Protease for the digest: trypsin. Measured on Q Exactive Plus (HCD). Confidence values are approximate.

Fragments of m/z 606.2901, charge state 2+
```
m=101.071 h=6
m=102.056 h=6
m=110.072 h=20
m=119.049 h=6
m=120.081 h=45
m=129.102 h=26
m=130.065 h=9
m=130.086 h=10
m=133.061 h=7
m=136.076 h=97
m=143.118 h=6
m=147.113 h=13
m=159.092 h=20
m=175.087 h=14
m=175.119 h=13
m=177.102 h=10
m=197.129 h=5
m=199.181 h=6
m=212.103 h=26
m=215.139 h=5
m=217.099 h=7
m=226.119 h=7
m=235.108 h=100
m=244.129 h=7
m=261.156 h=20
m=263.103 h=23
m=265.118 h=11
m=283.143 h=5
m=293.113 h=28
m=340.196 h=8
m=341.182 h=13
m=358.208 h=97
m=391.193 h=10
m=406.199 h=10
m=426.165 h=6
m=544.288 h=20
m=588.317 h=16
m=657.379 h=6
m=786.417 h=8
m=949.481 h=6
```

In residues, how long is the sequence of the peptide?
9 amino acid residues.

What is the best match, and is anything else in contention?
DFYELWPNK [99%]

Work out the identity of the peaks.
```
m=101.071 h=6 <none>
m=102.056 h=6 <immonium E>
m=110.072 h=20 <none>
m=119.049 h=6 <none>
m=120.081 h=45 <immonium F>
m=129.102 h=26 <y(1)-18>
m=130.065 h=9 <none>
m=130.086 h=10 <y(1)-17>
m=133.061 h=7 <none>
m=136.076 h=97 <immonium Y>
m=143.118 h=6 <none>
m=147.113 h=13 <y(1)>
m=159.092 h=20 <immonium W>
m=175.087 h=14 <none>
m=175.119 h=13 <none>
m=177.102 h=10 <none>
m=197.129 h=5 <none>
m=199.181 h=6 <none>
m=212.103 h=26 <int(PN)>
m=215.139 h=5 <none>
m=217.099 h=7 <none>
m=226.119 h=7 <none>
m=235.108 h=100 <a(2)>
m=244.129 h=7 <y(2)-17>
m=261.156 h=20 <y(2)>
m=263.103 h=23 <b(2)>
m=265.118 h=11 <int(YE-28)>
m=283.143 h=5 <none>
m=293.113 h=28 <int(YE)>
m=340.196 h=8 <y(3)-18>
m=341.182 h=13 <y(3)-17>
m=358.208 h=97 <y(3)>
m=391.193 h=10 <none>
m=406.199 h=10 <int(YEL)>
m=426.165 h=6 <b(3)>
m=544.288 h=20 <y(4)>
m=588.317 h=16 <none>
m=657.379 h=6 <none>
m=786.417 h=8 <y(6)>
m=949.481 h=6 <y(7)>
```

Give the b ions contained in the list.
b2 and b3.

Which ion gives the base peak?
m/z 235.108 is due to a(2), that is, the first 2 residues (DF), charge 1+, minus CO.

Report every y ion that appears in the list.
y1, y2, y3, y4, y6 and y7.

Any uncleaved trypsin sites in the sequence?
None.